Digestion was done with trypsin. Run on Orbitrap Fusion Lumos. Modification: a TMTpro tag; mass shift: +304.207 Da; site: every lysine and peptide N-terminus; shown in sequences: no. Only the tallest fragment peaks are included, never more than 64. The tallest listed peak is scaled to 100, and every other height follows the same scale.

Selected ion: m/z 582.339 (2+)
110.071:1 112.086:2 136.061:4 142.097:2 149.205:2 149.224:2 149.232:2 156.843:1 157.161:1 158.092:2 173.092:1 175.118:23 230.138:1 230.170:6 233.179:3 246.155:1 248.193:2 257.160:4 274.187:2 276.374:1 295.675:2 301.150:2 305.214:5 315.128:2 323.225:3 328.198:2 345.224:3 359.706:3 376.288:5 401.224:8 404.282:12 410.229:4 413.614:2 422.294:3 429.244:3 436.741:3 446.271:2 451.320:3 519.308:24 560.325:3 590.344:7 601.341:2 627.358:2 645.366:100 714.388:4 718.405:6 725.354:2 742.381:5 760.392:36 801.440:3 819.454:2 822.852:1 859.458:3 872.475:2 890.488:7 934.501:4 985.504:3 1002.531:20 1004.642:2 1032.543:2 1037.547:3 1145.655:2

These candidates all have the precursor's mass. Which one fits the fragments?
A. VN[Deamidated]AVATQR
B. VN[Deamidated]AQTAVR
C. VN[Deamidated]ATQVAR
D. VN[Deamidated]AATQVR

(B)
Matched b and y fragment ions: 6 for A, 12 for B, 9 for C and 8 for D.

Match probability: 99%
Identified fragments: y6 645.366; y7 760.392; b2 519.308; y1 175.118; b1 404.282; b6 890.488; b3 590.344; b4 718.405; cleaved tag 305.214; a1 376.288; y7-H2O 742.381; y2-NH3 257.160; b5-H2O 801.440; y3 345.224; y4-NH3 429.244; y4 446.271; b5 819.454; y6-H2O 627.358; internal AQT 301.150; y3-NH3 328.198; y1-NH3 158.092; internal N[Deamidated]AQ 315.128; immonium R-NH3 112.086; b6-H2O 872.475; y2 274.187; internal TA 173.092